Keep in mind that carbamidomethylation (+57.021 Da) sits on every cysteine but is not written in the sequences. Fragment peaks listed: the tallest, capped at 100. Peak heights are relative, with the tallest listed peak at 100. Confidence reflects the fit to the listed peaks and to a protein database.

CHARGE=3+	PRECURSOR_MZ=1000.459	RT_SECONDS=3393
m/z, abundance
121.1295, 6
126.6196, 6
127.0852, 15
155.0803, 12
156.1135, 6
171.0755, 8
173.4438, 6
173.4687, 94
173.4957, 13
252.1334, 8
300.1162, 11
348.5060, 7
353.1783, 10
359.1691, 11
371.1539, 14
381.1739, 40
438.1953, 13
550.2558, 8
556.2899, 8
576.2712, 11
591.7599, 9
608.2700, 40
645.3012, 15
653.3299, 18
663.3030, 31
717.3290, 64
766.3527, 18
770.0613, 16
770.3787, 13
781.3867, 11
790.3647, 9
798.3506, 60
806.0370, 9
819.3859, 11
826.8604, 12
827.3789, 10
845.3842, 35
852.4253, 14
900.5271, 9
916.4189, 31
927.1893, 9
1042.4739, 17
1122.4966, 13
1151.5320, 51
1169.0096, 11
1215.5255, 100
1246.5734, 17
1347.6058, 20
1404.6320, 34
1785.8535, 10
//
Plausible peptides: {"GPPGPP[+15.9949]GSPGPQGFTGPPGEP[+15.9949]GEAGAP[+15.9949]GAMGP[+15.9949]R": "long shot, 20%", "GPP[+15.9949]GPPGSPGPQGFTGPPGEP[+15.9949]GEAGAP[+15.9949]GAMGP[+15.9949]R": "long shot, 10%", "GPPGP[+15.9949]PGSPGPQGFTGPPGEP[+15.9949]GEAGAP[+15.9949]GAM[+15.9949]GPR": "long shot, 5%"}
Measured neutral mass: 2998.355 Da
Peak labels (best match): 127.0852: a_2, 155.0803: b_2, 171.0755: P[+15.9949]G internal, 252.1334: b_3, 300.1162: GEP[+15.9949] internal, 353.1783: TGPP internal, 359.1691: y_7++, 371.1539: P[+15.9949]GEA internal, 381.1739: PPGE internal, 576.2712: b_7, 608.2700: y_13++, 645.3012: b_8-H2O, 663.3030: b_8, 717.3290: y_7, 798.3506: y_17++, 826.8604: y_18++, 845.3842: y_9, 916.4189: y_10, 1042.4739: b_12, 1169.0096: y_25++, 1215.5255: y_13, 1246.5734: b_14, 1347.6058: b_15, 1404.6320: b_16

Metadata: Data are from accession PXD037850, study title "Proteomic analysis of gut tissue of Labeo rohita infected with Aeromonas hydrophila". The sample derives from Labeo rohita. Sample details: material: intestine tissue; treatment: vehicle (PBS injection); time: 48 hours post infection. The protease here was trypsin. These are HCD spectra acquired on Orbitrap Fusion.